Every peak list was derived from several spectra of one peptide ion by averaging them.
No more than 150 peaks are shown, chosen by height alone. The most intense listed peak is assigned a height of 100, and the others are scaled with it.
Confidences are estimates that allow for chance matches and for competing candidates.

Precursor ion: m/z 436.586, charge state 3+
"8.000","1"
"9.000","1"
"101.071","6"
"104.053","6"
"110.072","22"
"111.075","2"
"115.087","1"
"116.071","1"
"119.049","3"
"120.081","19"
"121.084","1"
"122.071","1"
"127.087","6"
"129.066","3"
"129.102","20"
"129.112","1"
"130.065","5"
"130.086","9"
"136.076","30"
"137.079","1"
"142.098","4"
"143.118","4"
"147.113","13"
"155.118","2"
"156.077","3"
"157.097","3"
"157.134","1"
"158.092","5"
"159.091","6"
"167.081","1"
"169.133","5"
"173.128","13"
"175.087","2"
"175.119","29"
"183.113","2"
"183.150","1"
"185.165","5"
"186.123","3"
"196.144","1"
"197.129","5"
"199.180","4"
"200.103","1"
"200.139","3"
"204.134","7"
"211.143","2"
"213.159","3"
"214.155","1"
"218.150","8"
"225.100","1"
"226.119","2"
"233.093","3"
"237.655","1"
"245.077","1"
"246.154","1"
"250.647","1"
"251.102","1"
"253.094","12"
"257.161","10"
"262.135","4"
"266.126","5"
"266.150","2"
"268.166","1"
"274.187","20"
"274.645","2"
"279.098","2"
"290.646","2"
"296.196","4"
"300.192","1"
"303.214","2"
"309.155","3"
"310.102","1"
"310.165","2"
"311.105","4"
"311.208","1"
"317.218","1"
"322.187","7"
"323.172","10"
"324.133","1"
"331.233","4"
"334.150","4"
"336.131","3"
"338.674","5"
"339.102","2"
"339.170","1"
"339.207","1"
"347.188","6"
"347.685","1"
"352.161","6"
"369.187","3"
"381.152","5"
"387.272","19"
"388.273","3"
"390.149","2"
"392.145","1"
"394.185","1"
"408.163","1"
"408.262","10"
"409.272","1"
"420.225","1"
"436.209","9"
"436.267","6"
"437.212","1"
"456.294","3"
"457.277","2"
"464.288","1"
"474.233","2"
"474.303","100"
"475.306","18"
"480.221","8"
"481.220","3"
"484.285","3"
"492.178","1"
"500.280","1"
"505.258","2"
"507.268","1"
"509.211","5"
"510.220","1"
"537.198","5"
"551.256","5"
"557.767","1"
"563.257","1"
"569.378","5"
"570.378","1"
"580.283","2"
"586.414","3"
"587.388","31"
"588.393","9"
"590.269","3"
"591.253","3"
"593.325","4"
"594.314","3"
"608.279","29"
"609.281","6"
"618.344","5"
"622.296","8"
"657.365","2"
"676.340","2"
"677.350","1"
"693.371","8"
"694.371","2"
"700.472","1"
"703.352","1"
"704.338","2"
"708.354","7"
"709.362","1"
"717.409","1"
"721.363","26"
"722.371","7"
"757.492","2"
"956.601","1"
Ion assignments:
  175.119 y1 +R
  274.187 y2 +V
  387.272 y3 +L
  474.303 y4 +S
  237.655 y4++
  587.388 y5 +L
  700.472 y6 +L
  757.492 y7 +G
  352.161 b3 +VDH
  480.221 b4 +Q
  551.256 b5 +A
  608.279 b6 +G
  721.363 b7 +L
  158.092 y1-NH3
  257.161 y2-NH3
  456.294 y4-H2O
  457.277 y4-NH3
  569.378 y5-H2O
  334.150 b3-H2O
  590.269 b6-H2O
  591.253 b6-NH3
  703.352 b7-H2O
  704.338 b7-NH3
  580.283 a6
  693.371 a7
  129.066 int. AG
  185.165 int. LV-CO
  200.103 int. QA
  213.159 int. LV
  225.100 int. DH-CO
  253.094 int. DH
  266.126 int. HQ
  300.192 int. SLV
  381.152 int. DHQ
  394.185 int. HQAG
  101.071 imm(Q)
  110.072 imm(H)
  129.112 imm(R)
  111.075 imm(H) isotope
  388.273 y3 isotope
  475.306 y4 isotope
  481.220 b4 isotope
  570.378 y5-H2O isotope
  588.393 y5 isotope
  609.281 b6 isotope
  694.371 a7 isotope
  722.371 b7 isotope
Call: VDHQAGLLSLVR
Est. probability: 99%
Other contenders: none in contention
Elemental formula: C57H98N18O17
Cleavages seen: 9 of 11
Protein's organism: Escherichia coli

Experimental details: Sample: Escherichia coli. Fragmentation = HCD.